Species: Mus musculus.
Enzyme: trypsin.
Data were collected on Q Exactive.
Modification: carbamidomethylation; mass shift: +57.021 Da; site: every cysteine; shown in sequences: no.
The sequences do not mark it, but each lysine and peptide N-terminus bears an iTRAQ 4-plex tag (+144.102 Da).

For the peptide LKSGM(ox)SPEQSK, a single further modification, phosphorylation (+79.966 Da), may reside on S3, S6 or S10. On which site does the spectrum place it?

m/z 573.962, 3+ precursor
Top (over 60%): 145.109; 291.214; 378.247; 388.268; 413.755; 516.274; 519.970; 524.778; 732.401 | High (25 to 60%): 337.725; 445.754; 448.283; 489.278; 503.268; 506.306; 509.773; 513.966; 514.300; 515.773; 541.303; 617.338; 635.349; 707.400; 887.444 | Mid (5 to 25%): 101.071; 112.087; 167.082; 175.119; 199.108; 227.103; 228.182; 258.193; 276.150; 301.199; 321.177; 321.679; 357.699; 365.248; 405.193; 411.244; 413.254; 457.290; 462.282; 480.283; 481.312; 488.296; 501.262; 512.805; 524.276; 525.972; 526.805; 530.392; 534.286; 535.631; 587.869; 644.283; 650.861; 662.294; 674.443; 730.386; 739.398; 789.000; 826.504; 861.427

The signal assigned to b(4)++ at 337.725, b(5)++ at 411.244 and b(4)+ at 674.443 is compatible with S6 and not with S3. A fit to y(2)+ at 378.247, y(3)+ at 506.306 and y(5)+ at 732.401 is obtained with S6 and not with S10. So it is S6: LKSGM(ox)S(ph)PEQSK.

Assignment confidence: 99%
Assigned peaks:
immonium Q 101.071
tag ion 145.109
b(1)+ 258.193
y(1)+ 291.214
b(4)++ 337.725
y(5)-H2O++ 357.699
y(2)+ 378.247
b(5)++ 411.244
b(6)-H3PO4++ 445.754
y(3)-H2O+ 488.296
y(3)-NH3+ 489.278
y(3)+ 506.306
b(2)+ 530.392
p-H3PO4+++ 541.303
y(4)-H2O+ 617.338
y(4)+ 635.349
b(4)+ 674.443
y(5)+ 732.401